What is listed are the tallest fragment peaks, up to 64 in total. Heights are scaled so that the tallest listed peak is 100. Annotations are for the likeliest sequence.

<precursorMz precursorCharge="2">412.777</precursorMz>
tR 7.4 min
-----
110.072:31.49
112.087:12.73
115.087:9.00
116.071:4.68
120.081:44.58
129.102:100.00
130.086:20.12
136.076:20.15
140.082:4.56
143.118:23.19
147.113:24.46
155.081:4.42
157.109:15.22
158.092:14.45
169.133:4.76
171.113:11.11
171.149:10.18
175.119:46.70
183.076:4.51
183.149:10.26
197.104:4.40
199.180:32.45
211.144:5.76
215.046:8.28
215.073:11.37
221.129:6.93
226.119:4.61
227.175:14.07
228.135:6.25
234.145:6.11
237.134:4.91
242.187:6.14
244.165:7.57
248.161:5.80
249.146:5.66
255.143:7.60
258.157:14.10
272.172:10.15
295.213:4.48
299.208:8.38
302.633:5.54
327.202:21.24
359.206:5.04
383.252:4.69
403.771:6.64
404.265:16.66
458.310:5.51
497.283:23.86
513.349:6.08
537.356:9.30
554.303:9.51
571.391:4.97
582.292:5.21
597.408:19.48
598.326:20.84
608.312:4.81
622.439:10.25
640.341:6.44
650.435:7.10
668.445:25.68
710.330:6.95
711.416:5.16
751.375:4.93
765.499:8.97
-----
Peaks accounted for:
m/z 175.12: y1
m/z 458.31: y4
m/z 571.39: y5
m/z 668.45: y6
m/z 537.36: b5
m/z 650.44: b6
m/z 157.11: y1-H2O
m/z 158.09: y1-NH3
m/z 237.13: b2-NH3
m/z 622.44: a6
m/z 403.77: p-H2O++
m/z 404.27: p-NH3++
m/z 112.09: Imm-R-NH3
Suggested sequence: RPLLGLR
Conf.: very strong
Modifications: none
Chemical formula: C37H69N13O8
Share of listed intensity explained: 22%
Backbone bonds with an ion: 5 of 6
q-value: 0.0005
Source protein: phosphoenolpyruvate carboxylase (LOC100836533, A0A0Q3JKL5)
Residues the ladder does not order: L4-G5

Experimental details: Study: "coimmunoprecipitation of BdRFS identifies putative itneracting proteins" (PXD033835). Sample: Brachypodium distachyon. Sample conditions: material: leaf; health: healthy; extract: co-immunoprecipitation eluate, in-gel trypsin digest. Peptides were produced with trypsin as the protease. Recorded with HCD fragmentation (instrument: Q Exactive HF).